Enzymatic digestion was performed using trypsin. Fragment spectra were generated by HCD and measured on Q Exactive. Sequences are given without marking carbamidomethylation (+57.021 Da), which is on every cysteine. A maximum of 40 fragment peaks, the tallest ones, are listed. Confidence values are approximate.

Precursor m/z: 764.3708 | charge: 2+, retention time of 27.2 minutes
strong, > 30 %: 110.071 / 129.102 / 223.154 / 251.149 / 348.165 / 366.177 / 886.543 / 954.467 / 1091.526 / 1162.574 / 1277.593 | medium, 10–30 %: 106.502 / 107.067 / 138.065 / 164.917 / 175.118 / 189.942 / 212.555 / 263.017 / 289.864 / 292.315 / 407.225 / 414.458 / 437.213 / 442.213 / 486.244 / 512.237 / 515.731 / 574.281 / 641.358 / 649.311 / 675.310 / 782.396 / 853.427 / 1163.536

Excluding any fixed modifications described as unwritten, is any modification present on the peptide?
No modifications to list.

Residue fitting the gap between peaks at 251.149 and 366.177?
Measured gap 115.028 versus residue mass 115.027: a match to aspartate (D).

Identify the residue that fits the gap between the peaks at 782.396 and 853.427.
The difference is 71.031, which corresponds to alanine (A), residue mass 71.037.

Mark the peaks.
110.071: immonium H, 175.118: y(1), 223.154: a(2), 251.149: b(2), 348.165: b(3)-18, 366.177: b(3), 437.213: b(4), 512.237: b(10)-18^2, 574.281: b(5), 675.310: b(6), 782.396: y(7), 853.427: y(8), 954.467: b(9), 1091.526: y(10), 1162.574: y(11), 1277.593: y(12)

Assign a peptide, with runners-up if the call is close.
* HLDAHTAAHSQSPR - firm

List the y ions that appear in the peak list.
y1, y7, y8, y10, y11 and y12.